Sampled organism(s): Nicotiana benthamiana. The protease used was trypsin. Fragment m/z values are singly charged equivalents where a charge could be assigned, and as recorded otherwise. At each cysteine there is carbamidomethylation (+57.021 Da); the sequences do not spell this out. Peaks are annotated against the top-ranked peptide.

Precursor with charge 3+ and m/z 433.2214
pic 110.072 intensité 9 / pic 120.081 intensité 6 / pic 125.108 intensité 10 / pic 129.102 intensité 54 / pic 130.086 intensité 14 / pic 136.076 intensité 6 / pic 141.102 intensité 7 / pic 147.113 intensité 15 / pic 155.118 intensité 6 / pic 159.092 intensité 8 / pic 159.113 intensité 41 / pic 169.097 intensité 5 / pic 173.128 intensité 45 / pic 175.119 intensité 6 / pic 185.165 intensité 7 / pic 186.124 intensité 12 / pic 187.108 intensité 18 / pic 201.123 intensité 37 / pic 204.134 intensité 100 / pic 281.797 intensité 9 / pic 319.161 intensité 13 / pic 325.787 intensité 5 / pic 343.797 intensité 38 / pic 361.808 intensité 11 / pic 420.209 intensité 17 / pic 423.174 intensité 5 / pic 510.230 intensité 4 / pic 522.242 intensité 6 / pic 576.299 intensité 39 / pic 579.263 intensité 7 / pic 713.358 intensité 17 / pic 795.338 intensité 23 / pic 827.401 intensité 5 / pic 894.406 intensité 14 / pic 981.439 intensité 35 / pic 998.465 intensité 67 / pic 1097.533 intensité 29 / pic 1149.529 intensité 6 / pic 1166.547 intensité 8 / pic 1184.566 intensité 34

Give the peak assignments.
147.11 -> y1 +K, 204.13 -> y2 +G, 319.16 -> y3 +D, 420.21 -> y4 +T, 576.30 -> y6 +GV, 713.36 -> y7 +H, 827.40 -> y8 +N, 998.47 -> y10 +GN, 1097.53 -> y11 +V, 1184.57 -> y12 +S, 201.12 -> b2 +LS, 129.10 -> y1-H2O, 130.09 -> y1-NH3, 186.12 -> y2-H2O, 187.11 -> y2-NH3, 981.44 -> y10-NH3, 1166.55 -> y12-H2O, 173.13 -> a2, 423.17 -> internal GNNH, 110.07 -> immonium H

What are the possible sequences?
LSVGNNHGVTDGK
Chance of being right: 99%

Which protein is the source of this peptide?
Pollen-specific leucine-rich repeat extensin-like protein 2 (LOC104230891, A0A1U7X6K0, Nicotiana sylvestris), residues 157 to 169 (other genes whose proteins hold it: 2).

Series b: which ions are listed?
b2.

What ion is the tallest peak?
At m/z 204.134 the ion is y2, which denotes the last 2 residues (GK), charge 1+.